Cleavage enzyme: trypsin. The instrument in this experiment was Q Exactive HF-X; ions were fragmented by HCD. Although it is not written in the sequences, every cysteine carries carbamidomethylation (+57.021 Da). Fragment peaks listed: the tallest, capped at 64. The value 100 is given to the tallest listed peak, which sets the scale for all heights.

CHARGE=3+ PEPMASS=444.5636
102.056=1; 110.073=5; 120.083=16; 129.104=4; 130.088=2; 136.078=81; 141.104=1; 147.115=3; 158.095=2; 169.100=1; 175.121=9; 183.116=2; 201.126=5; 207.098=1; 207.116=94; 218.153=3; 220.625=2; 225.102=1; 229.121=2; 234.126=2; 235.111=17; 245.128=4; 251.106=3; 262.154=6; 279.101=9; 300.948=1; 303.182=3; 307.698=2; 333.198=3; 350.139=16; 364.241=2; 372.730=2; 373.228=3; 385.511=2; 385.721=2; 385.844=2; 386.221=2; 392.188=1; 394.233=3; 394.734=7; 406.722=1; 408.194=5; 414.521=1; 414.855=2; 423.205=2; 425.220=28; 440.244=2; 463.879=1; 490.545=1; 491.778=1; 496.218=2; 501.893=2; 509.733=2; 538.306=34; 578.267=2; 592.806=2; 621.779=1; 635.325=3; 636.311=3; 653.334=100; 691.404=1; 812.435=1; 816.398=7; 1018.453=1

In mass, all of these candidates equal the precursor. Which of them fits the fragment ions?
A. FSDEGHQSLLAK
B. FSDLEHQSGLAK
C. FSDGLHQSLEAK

Answer: C, FSDGLHQSLEAK. Compare the matched b and y ions: 6 for A, 6 for B and 8 for C.

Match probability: 99%
Ion assignments:
- 147.12: y1
- 218.15: y2
- 812.44: y7
- 406.72: y7 2+
- 491.78: y9 2+
- 592.81: y11 2+
- 235.11: b2
- 350.14: b3
- 129.10: y1-H2O
- 130.09: y1-NH3
- 201.13: y2-NH3
- 207.12: a2
- 423.21: internal DGLH
- 102.06: E immonium
- 110.07: H immonium
- 120.08: F immonium